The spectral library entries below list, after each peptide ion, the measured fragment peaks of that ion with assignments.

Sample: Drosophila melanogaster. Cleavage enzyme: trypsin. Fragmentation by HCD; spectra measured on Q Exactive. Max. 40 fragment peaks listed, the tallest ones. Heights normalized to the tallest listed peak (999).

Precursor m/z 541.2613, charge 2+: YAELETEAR
101.071 25
102.055 113 [immonium E]
110.071 58
119.049 37
120.081 57
129.102 106
130.086 25
136.075 999 [immonium Y]
147.112 52
157.097 61
158.091 30 [y1-NH3+]
173.092 29 [internal AE-CO]
175.119 164 [y1+]
183.113 38
185.092 60
197.128 59
200.139 98
201.086 77 [internal AE]
207.112 631 [a2+]
215.139 59 [internal EL-CO]
225.123 26 [internal EL-H2O]
229.129 25 [y2-NH3+]
231.097 26 [internal ET]
235.107 385 [b2+]
243.133 44 [internal EL]
246.155 219 [y2+]
364.148 118 [b3+]
375.199 36 [y3+]
439.230 39
476.245 241 [y4+]
483.292 24
552.310 39
587.277 47 [y5-H2O+]
588.273 29
605.287 272 [y5+]
718.371 313 [y6+]
829.404 92 [y7-H2O+]
847.413 387 [y7+]
895.426 24
918.451 228 [y8+]
Estimated confidence: 0.99

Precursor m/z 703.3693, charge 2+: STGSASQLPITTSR
101.071 65 [immonium Q]
110.072 147
116.071 93
129.102 87
136.076 237
141.102 78
143.082 84
161.092 95 [a2+]
169.097 77
171.076 87 [b2-H2O+]
175.119 171 [y1+]
186.124 543
189.087 134 [b2+]
198.088 55 [internal SQ-H2O]
214.119 239
216.098 72 [internal SQ]
228.098 159 [b3-H2O+]
246.108 57 [b3+]
304.162 77
315.130 79 [b4-H2O+]
350.139 58
363.198 67 [y3+]
368.156 91
377.183 103
386.167 85 [b5-H2O+]
464.247 120 [y4+]
600.263 70
617.288 362
674.383 999 [y6+]
716.358 119
787.467 316 [y7+]
801.423 85
845.400 127
915.526 168 [y8+]
960.425 178
1002.559 341 [y9+]
1031.465 215
1073.595 151 [y10+]
1194.527 339
1217.645 97 [y12+]
Estimated confidence: 0.99

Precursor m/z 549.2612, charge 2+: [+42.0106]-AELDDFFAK
101.071 143
102.055 617 [immonium E]
104.053 78
110.072 327
114.055 408 [b1+]
120.081 999 [immonium F]
129.102 375 [y1-H2O+]
130.065 78
130.086 170 [y1-NH3+]
132.102 174
133.086 158
136.076 236
143.118 92
147.113 343 [y1+]
159.092 129
175.119 123
183.149 107
185.092 176
187.144 75
197.128 226
201.123 122 [y2-NH3+]
213.087 82
215.140 158
218.150 216 [y2+]
225.123 80
226.118 65
227.102 66
229.118 65 [internal LD]
243.097 232 [b2+]
244.166 136
263.102 71 [internal DF]
275.171 69
365.217 206 [y3+]
378.128 155 [internal DDF]
447.219 72
471.123 133
512.289 129 [y4+]
627.316 126 [y5+]
742.342 266 [y6+]
855.425 112 [y7+]
Estimated confidence: 0.99